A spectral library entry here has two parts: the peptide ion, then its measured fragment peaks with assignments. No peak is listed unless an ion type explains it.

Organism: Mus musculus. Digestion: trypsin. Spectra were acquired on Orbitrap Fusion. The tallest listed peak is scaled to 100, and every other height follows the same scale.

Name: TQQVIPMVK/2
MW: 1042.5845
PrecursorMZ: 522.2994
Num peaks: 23
101.07 8 Imm-Q
129.10 17 y1-H2O
130.09 7 y1-NH3
147.11 15 y1
200.14 4 int(QV-CO)
202.12 5 a2
212.10 8 b2-H2O
228.13 6 int(QV)
229.10 8 int(PM)
230.11 50 b2
246.18 12 y2
328.17 12 int(PMV)
341.22 4 int(QVI)
358.17 13 b3
377.22 3 y3
457.24 6 b4
474.28 100 y4
513.30 4 precursor-H2O^2
587.36 21 y5
686.43 22 y6
797.46 25 y7-NH3
814.49 41 y7
925.52 7 y8-NH3
Reliability: 99%

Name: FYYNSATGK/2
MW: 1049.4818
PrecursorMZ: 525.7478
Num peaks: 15
120.08 68 Imm-F
129.10 54 y1-H2O
130.09 5 y1-NH3
136.08 61 Imm-Y
147.11 9 y1
204.14 6 y2
283.14 84 a2
305.18 14 y3
311.14 16 b2
376.22 6 y4
463.25 14 y5
577.30 25 y6
722.35 5 y7-H2O
740.36 100 y7
903.42 24 y8
Reliability: 99%

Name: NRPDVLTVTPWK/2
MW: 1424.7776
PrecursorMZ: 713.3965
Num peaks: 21
129.10 44 y1-H2O
130.09 19 y1-NH3
147.11 39 y1
254.12 14 b2-NH3
256.14 17 int(PW-CO)
271.15 13 b2
284.14 35 int(PW)
333.19 18 y2
430.25 100 y3
483.23 20 b4
489.77 12 b9-H2O^2
531.29 24 y4
695.38 13 b6
704.39 16 precursor-H2O^2
704.89 28 precursor-NH3^2
796.43 16 b7
895.50 30 b8
968.55 20 a9
978.54 27 b9-H2O
996.55 91 b9
1279.68 17 b11
Reliability: 99%

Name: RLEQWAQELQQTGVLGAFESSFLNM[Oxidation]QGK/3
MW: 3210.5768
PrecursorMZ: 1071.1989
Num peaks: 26
204.14 32 y2
593.27 29 y5
641.83 37 b10^2
705.85 30 b11^2
706.36 45 y6
713.38 36 b5
756.38 32 b12^2
775.90 32 b13-H2O^2
776.39 54 b13-NH3^2
784.41 37 b6
853.42 33 y7
912.48 45 b7
940.45 56 y8
1027.49 81 y9
1041.51 51 b8
1154.59 63 b9
1156.55 51 y10
1239.59 26 y11-CH4SO
1282.66 60 b10
1303.60 59 y11
1367.65 44 y13-CH4SO
1410.70 39 b11
1431.66 100 y13
1480.73 30 y14-CH4SO
1511.79 29 b12
1544.75 56 y14
Reliability: 99%